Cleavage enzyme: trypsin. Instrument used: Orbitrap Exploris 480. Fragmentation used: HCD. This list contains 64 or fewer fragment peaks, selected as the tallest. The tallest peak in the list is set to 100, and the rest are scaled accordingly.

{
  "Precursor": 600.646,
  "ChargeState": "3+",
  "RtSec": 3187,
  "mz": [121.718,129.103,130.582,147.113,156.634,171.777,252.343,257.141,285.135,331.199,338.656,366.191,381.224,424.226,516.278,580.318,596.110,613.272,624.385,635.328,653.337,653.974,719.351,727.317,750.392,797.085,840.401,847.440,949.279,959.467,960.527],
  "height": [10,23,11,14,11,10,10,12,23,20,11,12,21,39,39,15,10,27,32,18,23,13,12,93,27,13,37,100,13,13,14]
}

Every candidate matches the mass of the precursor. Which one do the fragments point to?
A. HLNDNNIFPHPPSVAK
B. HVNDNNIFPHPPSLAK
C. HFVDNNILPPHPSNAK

Answer: C
Tally of matched b and y ions: 1 for A, 1 for B and 11 for C.

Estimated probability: 99%
Ions assigned: y1-H2O at 129.103, y1 at 147.113, a2 at 257.141, b2 at 285.135, b3-H2O at 366.191, y8++ at 424.226, y5 at 516.278, b5 at 613.272, y6-H2O at 635.328, y6 at 653.337, b6 at 727.317, y7 at 750.392, b7 at 840.401, y8 at 847.440, y9 at 960.527